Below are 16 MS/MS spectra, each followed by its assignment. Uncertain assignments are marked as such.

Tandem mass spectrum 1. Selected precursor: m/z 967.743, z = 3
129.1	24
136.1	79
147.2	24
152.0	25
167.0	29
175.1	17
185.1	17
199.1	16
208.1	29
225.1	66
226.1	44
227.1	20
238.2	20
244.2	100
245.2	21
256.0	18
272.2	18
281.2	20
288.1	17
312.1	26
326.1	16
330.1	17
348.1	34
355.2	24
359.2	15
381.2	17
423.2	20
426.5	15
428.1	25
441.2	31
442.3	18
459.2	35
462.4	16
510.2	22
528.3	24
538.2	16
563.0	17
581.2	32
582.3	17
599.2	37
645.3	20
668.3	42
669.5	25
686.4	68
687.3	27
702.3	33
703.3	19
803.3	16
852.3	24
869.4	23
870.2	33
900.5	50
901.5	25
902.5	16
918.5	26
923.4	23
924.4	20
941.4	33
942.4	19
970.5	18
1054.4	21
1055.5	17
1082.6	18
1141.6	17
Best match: unknown
Observed mass: 2900.207 Da

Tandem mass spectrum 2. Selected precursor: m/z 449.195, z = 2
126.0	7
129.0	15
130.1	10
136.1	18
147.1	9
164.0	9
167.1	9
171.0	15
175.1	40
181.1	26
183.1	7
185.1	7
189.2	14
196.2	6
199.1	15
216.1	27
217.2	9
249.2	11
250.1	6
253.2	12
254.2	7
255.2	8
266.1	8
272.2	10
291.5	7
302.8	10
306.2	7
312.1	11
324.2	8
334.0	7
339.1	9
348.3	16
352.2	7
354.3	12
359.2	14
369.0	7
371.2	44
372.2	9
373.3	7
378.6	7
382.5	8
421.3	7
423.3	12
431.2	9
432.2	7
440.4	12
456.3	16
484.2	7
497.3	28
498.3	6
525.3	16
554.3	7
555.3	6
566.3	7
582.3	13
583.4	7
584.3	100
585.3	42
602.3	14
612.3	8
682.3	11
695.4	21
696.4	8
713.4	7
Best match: SQSGS(ph)PVR (prob. 80%); or SQS(ph)GSPVR (prob. 10%)
These differ only in where the modification sits.
Source protein: Protein TANC2 (Tanc2, A2A690) | Taxon: Mus musculus | Observed mass: 896.375 Da
Identified fragments, assuming the first: 175.1 y1; 199.1 b2-NH3; 216.1 b2; 354.3 y3-NH3; 371.2 y3; 372.2 y3 isotope; 497.3 y5-H3PO4; 498.3 y5-H3PO4 isotope; 584.3 y6-H3PO4; 585.3 y6-H3PO4 isotope; 682.3 y6

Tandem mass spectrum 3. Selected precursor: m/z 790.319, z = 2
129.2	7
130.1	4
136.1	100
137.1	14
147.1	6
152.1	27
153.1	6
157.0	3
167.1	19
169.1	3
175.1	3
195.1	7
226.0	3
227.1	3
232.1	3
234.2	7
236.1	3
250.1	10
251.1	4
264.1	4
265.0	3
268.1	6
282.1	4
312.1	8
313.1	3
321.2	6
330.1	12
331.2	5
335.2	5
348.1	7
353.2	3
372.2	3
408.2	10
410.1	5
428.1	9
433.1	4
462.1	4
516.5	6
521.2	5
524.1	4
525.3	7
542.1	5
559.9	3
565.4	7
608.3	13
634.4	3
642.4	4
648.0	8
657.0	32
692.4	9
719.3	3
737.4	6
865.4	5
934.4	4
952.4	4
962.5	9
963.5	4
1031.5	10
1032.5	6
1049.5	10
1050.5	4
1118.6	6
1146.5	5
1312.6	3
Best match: VS(ph)PS(ph)PSQESLSSSK (prob. 95%); or VS(ph)PSPS(ph)QESLSSSK (prob. 5%)
These differ only in where the modification sits.
Matched intensity: 32% | Source protein: WD repeat-containing protein 44 (Wdr44, Q6NVE8) | Taxon: Mus musculus | Observed mass: 1578.623 Da
Identified fragments, assuming the first: 129.2 y1-H2O; 147.1 y1; 169.1 b2-H3PO4; 234.2 y2; 250.1 b2-NH3; 321.2 y3; 408.2 y4; 433.1 b4-H3PO4; 521.2 y5; 525.3 y10++; 559.9 y11-H3PO4++; 608.3 y6; 657.0 y12++; 719.3 y7-H2O; 737.4 y7; 865.4 y8; 934.4 y9-H2O; 952.4 y9; 1031.5 y10-H2O; 1049.5 y10; 1050.5 y10 isotope; 1118.6 y11-H3PO4

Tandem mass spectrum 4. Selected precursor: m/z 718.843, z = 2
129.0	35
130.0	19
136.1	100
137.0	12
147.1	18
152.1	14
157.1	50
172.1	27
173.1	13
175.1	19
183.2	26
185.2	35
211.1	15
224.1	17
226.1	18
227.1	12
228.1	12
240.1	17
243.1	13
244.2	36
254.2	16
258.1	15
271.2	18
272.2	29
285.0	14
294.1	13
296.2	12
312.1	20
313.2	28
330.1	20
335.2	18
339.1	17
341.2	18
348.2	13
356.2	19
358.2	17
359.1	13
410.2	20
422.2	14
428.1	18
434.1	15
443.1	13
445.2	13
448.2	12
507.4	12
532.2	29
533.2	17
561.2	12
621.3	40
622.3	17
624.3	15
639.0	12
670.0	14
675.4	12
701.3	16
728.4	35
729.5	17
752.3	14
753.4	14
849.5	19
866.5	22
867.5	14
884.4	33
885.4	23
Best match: ALNGVSS(ph)PVSSNPK (prob. 90%); or ALNGVS(ph)SPVSSNPK (prob. 10%)
These differ only in where the modification sits.
Matched intensity: 34% | Source protein: Protein phosphatase 1 regulatory subunit 12C (Ppp1r12c, Q3UMT1) | Taxon: Mus musculus | Observed mass: 1435.671 Da
Identified fragments, assuming the first: 129.0 y1-H2O; 147.1 y1; 157.1 a2; 185.2 b2; 244.2 y2; 271.2 a3; 339.1 b4-NH3; 341.2 y3-NH3; 356.2 b4; 358.2 y3; 445.2 y4; 448.2 y8++; 532.2 y5; 670.0 parent-H3PO4++; 728.4 y7; 729.5 y7 isotope; 884.4 y9-H3PO4; 885.4 y9-H3PO4 isotope

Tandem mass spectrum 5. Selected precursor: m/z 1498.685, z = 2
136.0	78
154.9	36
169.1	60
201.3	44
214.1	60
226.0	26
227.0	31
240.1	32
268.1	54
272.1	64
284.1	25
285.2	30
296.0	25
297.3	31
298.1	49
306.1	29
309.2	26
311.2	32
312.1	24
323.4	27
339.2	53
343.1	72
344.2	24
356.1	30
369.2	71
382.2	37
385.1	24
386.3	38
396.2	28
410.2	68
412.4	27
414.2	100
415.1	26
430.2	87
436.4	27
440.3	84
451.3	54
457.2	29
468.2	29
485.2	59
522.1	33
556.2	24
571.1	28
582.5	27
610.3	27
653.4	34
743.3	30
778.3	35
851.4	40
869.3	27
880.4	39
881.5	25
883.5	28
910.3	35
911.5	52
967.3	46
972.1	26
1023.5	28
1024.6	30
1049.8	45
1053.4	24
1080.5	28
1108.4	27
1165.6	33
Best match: no reliable match
Observed mass: 2995.355 Da

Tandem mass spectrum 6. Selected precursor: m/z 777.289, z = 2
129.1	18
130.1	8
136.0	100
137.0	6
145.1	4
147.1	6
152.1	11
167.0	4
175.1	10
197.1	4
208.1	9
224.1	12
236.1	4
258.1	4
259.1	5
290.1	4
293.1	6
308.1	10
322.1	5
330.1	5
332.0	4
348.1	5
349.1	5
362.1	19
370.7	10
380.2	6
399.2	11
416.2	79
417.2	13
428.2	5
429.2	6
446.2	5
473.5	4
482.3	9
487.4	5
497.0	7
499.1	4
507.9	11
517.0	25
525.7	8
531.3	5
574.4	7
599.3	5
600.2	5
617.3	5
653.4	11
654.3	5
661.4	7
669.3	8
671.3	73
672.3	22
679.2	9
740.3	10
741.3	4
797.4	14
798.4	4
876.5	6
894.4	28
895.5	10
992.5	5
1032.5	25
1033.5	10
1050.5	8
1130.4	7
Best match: SGYSS(ph)PGS(ph)PGTPGSR (prob. 85%); or SGYS(ph)SPGS(ph)PGTPGSR (prob. 10%)
These differ only in where the modification sits.
Matched intensity: 55% | Source protein: Microtubule-associated protein tau (Mapt, P10637) | Taxon: Mus musculus | Observed mass: 1552.563 Da
Identified fragments, assuming the first: 136.0 immonium Y; 145.1 b2; 175.1 y1; 290.1 b3-H2O; 308.1 b3; 370.7 y8-H3PO4++; 399.2 y9-H3PO4++ or y4-NH3; 416.2 y4; 417.2 y4 isotope; 531.3 y11-H3PO4++; 574.4 y6; 653.4 y7-H2O; 671.3 y7; 672.3 y7 isotope; 740.3 y8-H3PO4; 741.3 y8-H3PO4 isotope; 797.4 y9-H3PO4; 798.4 y9-H3PO4 isotope; 894.4 y10-H3PO4; 992.5 y10

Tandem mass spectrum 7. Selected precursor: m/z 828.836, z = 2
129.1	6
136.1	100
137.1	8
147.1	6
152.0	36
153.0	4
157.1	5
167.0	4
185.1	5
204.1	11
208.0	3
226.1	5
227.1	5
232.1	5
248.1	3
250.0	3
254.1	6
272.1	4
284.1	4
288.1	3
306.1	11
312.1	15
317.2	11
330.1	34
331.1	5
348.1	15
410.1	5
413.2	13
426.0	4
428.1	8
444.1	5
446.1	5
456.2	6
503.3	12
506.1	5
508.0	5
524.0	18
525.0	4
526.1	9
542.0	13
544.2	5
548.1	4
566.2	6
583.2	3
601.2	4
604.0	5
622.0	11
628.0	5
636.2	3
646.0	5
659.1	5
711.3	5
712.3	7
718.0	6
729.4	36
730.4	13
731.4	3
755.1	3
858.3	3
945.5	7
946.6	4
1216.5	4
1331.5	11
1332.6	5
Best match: GT(ph)PSSSDSEPEGELGK (prob. 25%); or GTPSSS(ph)DSEPEGELGK (prob. 25%); or GTPS(ph)SSDSEPEGELGK (prob. 25%); or GTPSS(ph)SDSEPEGELGK (prob. 15%)
These differ only in where the modification sits.
Source protein: Hepatoma-derived growth factor-related protein 2 (Hdgfl2, Q3UMU9) | Taxon: Mus musculus | Observed mass: 1655.657 Da
Identified fragments, assuming the first: 129.1 y1-H2O; 147.1 y1; 204.1 y2; 317.2 y3; 446.1 y4; 503.3 y5; 729.4 y7; 730.4 y7 isotope; 858.3 y8; 945.5 y9; 946.6 y9 isotope; 1216.5 y12-H2O

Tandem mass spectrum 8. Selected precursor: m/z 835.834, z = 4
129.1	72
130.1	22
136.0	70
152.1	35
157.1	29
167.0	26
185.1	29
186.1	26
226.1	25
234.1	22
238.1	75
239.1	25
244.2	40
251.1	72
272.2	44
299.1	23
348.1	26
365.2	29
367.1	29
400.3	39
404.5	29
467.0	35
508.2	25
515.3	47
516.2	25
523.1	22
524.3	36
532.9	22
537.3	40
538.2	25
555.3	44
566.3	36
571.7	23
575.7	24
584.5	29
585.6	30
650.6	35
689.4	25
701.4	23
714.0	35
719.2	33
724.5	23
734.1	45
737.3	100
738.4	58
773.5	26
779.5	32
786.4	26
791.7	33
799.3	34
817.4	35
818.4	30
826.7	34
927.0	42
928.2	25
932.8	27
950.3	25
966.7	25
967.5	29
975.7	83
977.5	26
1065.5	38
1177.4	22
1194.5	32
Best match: no confident match
Observed mass: 3339.307 Da

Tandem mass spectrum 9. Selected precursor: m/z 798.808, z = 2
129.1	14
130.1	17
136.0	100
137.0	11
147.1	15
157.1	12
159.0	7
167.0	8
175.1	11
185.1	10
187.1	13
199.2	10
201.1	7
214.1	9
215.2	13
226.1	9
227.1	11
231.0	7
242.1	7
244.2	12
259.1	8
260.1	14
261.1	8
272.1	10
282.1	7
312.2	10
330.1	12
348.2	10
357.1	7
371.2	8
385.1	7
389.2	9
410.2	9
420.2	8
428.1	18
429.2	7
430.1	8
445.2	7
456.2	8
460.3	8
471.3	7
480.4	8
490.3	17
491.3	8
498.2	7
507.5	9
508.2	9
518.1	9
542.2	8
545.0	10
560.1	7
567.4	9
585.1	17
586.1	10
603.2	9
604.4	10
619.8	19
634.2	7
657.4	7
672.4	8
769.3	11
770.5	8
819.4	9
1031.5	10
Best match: SGSS(ph)S(ph)PDSEITELK (prob. 40%); or SGS(ph)SS(ph)PDSEITELK (prob. 25%); or S(ph)GSSS(ph)PDSEITELK (prob. 15%); or SGS(ph)S(ph)SPDSEITELK (prob. 10%)
These differ only in where the modification sits.
Source protein: CTP synthase 1 (Ctps1, P70698) | Taxon: Mus musculus | Observed mass: 1595.601 Da
Identified fragments, assuming the first: 129.1 y1-H2O; 130.1 y1-NH3; 147.1 y1; 214.1 b3-H2O; 242.1 y2-H2O; 260.1 y2; 389.2 y3; 410.2 y7++; 490.3 y4; 603.2 y5; 634.2 y11-H3PO4++; 819.4 y7; 1031.5 y9

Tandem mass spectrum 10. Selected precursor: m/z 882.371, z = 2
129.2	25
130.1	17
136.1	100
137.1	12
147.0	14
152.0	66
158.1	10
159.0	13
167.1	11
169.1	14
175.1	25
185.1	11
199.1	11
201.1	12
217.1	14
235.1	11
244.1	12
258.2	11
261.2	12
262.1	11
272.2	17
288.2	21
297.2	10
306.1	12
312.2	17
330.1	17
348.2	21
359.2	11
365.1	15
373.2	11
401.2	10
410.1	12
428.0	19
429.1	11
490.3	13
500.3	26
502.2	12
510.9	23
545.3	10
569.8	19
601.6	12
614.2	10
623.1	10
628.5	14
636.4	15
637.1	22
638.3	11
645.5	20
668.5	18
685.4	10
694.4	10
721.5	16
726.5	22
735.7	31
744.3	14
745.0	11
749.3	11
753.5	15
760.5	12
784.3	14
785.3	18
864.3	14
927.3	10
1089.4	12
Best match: no peptide assigned
Observed mass: 1762.727 Da

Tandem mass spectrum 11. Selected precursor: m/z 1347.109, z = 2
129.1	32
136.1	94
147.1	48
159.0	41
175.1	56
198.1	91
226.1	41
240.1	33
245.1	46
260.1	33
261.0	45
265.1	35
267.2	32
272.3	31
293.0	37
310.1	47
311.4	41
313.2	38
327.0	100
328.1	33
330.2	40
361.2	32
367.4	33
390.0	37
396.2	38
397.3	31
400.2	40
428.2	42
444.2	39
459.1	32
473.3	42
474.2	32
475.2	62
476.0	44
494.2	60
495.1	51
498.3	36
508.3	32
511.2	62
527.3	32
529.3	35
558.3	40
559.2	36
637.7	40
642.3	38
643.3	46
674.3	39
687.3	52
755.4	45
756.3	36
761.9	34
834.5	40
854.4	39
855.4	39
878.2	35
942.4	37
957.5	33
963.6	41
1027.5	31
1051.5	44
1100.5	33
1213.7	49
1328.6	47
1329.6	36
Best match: unidentified
Observed mass: 2692.203 Da

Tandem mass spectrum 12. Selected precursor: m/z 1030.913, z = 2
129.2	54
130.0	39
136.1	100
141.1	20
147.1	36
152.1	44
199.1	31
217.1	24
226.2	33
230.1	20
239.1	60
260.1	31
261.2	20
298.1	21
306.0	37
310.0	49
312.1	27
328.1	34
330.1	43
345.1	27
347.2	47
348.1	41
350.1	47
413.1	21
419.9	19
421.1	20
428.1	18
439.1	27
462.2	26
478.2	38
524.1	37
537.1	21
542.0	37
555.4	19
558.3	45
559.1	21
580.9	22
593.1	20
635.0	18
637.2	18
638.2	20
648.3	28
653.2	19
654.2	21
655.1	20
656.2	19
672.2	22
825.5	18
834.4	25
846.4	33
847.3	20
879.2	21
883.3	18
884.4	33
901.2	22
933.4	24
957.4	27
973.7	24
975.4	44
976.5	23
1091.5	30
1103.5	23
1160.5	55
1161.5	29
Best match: ESEDNDLGKES(ph)EGEDSLK (prob. 98%)
Matched intensity: 31% | Source protein: 17S U2 SnRNP complex component HTATSF1 (Htatsf1, Q8BGC0) | Taxon: Mus musculus | Observed mass: 2059.811 Da
Identified fragments: 129.2 y1-H2O; 147.1 y1; 199.1 b2-H2O; 217.1 b2; 260.1 y2; 328.1 b3-H2O; 347.2 y3; 462.2 y4; 537.1 y9++; 580.9 y11-H3PO4++; 648.3 y6; 672.2 b6-H2O; 846.4 y8-H3PO4; 847.3 y8-H3PO4 isotope; 975.4 y9-H3PO4; 976.5 y9-H3PO4 isotope; 1103.5 y10-H3PO4; 1160.5 y11-H3PO4; 1161.5 y11-H3PO4 isotope

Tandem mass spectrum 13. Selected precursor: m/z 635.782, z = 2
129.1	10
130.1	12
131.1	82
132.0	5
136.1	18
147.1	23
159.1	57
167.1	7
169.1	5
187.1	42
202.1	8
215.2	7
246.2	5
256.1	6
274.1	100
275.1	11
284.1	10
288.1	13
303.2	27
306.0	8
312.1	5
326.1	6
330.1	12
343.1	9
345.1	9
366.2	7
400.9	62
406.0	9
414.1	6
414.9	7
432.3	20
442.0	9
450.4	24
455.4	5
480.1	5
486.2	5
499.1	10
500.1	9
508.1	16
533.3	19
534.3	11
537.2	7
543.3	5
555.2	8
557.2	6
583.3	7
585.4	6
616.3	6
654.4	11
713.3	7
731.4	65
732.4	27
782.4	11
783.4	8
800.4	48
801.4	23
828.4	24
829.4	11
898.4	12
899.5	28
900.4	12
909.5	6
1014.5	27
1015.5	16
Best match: SADVS(ph)PTTEGVK (prob. 99%)
Matched intensity: 67% | Source protein: Tripartite motif-containing protein 2 (Trim2, Q9ESN6) | Taxon: Mus musculus | Observed mass: 1269.549 Da
Identified fragments: 129.1 y1-H2O; 130.1 y1-NH3; 131.1 a2; 147.1 y1; 159.1 b2; 256.1 b3-H2O; 274.1 b3; 303.2 y3; 345.1 a4; 366.2 y7++; 400.9 y8-H3PO4++; 432.3 y4; 450.4 y9-H3PO4++; 533.3 y5; 543.3 y11-H3PO4++; 583.3 y11-H2O++; 616.3 y6-H2O; 713.3 y7-H2O; 731.4 y7; 732.4 y7 isotope; 800.4 y8-H3PO4; 801.4 y8-H3PO4 isotope; 898.4 y8; 899.5 y9-H3PO4; 900.4 y9-H3PO4 isotope; 1014.5 y10-H3PO4; 1015.5 y10-H3PO4 isotope

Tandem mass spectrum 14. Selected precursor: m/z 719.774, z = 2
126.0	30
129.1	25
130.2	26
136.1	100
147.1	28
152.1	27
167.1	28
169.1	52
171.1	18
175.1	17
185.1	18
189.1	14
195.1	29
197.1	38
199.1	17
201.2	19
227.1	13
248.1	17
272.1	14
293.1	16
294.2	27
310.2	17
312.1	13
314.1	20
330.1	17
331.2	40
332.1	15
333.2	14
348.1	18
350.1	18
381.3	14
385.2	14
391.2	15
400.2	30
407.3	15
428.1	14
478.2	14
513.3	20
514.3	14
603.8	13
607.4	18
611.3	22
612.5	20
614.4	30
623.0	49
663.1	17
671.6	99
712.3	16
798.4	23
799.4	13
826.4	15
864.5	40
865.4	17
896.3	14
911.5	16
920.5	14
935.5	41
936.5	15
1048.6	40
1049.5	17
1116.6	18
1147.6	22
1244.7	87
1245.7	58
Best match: ESDLS(ph)DTLS(ph)PSK (prob. 90%); or ES(ph)DLSDTLS(ph)PSK (prob. 5%)
These differ only in where the modification sits.
Matched intensity: 19% | Source protein: Sarcolemmal membrane-associated protein (Slmap, Q3URD3) | Taxon: Mus musculus | Observed mass: 1437.533 Da
Identified fragments, assuming the first: 129.1 y1-H2O; 130.2 y1-NH3; 147.1 y1; 189.1 a2; 199.1 b2-H2O; 314.1 b3-H2O or y3-NH3; 331.2 y3; 400.2 y4-H3PO4; 513.3 y5-H3PO4; 611.3 y5; 614.4 y6-H3PO4; 712.3 y6; 896.3 y8-H3PO4

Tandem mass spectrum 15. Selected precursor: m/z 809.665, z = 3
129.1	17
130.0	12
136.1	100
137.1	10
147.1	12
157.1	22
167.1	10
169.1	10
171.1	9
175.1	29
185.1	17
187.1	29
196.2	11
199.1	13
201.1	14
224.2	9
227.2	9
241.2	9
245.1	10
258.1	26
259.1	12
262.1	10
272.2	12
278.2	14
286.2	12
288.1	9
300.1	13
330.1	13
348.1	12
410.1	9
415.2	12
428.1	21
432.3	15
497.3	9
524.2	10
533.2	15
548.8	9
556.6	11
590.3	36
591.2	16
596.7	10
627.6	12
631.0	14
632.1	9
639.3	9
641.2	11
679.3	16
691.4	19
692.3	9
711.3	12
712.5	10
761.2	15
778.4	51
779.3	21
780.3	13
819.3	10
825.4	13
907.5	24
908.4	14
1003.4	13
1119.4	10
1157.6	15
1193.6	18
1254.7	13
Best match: LADLEHS(ph)SGESS(ph)FESTGTGLSR (prob. 25%); or LADLEHSS(ph)GESS(ph)FESTGTGLSR (prob. 25%); or LADLEHS(ph)SGES(ph)SFESTGTGLSR (prob. 20%); or LADLEHSS(ph)GES(ph)SFESTGTGLSR (prob. 20%)
These differ only in where the modification sits.
Source protein: Transcription factor HIVEP2 (Hivep2, Q3UHF7) | Taxon: Mus musculus | Observed mass: 2425.973 Da
Identified fragments, assuming the first: 157.1 y1-H2O or a2; 167.1 b2-H2O; 175.1 y1; 185.1 b2; 245.1 y2-NH3; 262.1 y2; 300.1 b3; 415.2 y4-NH3; 432.3 y4; 524.2 b5-H2O; 533.2 y5; 590.3 y6; 591.2 y6 isotope; 679.3 b6; 691.4 y7; 692.3 y7 isotope; 778.4 y8; 779.3 y8 isotope; 825.4 b14++; 907.5 y9; 908.4 y9 isotope; 1119.4 b10; 1157.6 y21++

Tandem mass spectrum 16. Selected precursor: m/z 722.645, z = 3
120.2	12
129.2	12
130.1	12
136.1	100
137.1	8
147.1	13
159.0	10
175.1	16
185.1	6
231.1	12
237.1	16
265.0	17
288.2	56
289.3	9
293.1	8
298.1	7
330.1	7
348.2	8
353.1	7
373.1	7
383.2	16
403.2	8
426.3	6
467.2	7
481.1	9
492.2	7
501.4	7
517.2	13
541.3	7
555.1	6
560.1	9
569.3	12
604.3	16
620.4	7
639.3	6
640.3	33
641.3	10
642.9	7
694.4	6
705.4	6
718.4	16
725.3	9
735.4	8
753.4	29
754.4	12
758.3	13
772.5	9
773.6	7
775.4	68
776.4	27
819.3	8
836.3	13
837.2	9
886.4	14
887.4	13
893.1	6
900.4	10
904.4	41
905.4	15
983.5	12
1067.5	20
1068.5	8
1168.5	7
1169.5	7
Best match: S(ph)PTDWALFTYEGNSNDIR (prob. 85%); or SPT(ph)DWALFTYEGNSNDIR (prob. 15%)
These differ only in where the modification sits.
Matched intensity: 67% | Source protein: Drebrin-like protein (Dbnl, Q62418) | Taxon: Mus musculus | Observed mass: 2164.913 Da
Identified fragments, assuming the first: 120.2 immonium F; 136.1 immonium Y; 159.0 immonium W; 175.1 y1; 237.1 a2; 265.0 b2; 288.2 y2; 348.2 b3-H2O; 383.2 b4-H3PO4; 403.2 y3; 481.1 b4; 501.4 b9-H3PO4++; 517.2 y4; 541.3 b9-H2O++; 569.3 b5-H3PO4; 604.3 y5; 640.3 b6-H3PO4; 641.3 b6-H3PO4 isotope; 718.4 y6; 753.4 b7-H3PO4; 754.4 b7-H3PO4 isotope; 758.3 y7-NH3; 775.4 y7; 886.4 y8-H2O; 900.4 b8-H3PO4; 904.4 y8; 905.4 y8 isotope; 1067.5 y9; 1068.5 y9 isotope; 1168.5 y10

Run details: The specimen is from Mus musculus. The instrument was Orbitrap Fusion Lumos. Low-resolution MS/MS; allow 0.5 m/z on fragment masses.